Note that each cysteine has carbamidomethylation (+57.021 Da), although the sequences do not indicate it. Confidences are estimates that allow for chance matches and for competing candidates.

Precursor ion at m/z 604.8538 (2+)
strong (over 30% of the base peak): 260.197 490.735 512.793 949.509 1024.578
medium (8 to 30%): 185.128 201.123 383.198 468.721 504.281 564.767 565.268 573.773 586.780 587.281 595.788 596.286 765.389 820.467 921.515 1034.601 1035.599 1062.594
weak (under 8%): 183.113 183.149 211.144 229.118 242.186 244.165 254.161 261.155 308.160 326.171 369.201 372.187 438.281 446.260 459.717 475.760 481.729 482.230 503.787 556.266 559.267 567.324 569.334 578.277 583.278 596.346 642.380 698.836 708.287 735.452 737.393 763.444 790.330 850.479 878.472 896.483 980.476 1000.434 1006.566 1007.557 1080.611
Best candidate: AIPREPVGEIK
Certainty: very high, 99%
Competing matches: none close
Modified residues: none; Elemental formula: C54H93N15O16; Monoisotopic mass: 1207.6925 Da; Precursor mass error: +0.5 ppm; Bonds covered: 8 of 10; Protein match: NADH-ubiquinone oxidoreductase 30.4 kDa subunit-like protein (CTHT_0043400, G0S8U1); Protein positions: 56-66; Species: Chaetomium thermophilum
Interpreted peaks: 260.20 y2 | 446.26 y4 | 642.38 y6 | 1024.58 y9 | 512.79 y9^2+ | 569.33 y10^2+ | 185.13 b2 | 438.28 b4 | 567.32 b5 | 763.44 b7 | 820.47 b8 | 949.51 b9 | 1062.59 b10 | 242.19 y2-H2O | 1006.57 y9-H2O | 1007.56 y9-NH3 | 503.79 y9-H2O^2+ | 504.28 y9-NH3^2+ | 735.45 a7 | 921.52 a9 | 1034.60 a10 | 183.15 int. IP-CO | 211.14 int. IP | 254.16 int. PR | 308.16 int. EPV-H2O | 326.17 int. EPV | 1035.60 a10 isotope

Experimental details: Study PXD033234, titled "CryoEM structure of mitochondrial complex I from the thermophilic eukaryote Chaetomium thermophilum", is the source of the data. Material from Thermochaetoides thermophila was analysed. Experimental condition: material: purified mitochondrial complex I. The digestion used trypsin. The peptide ions were fragmented by HCD; the mass spectrometer was Orbitrap Fusion Lumos.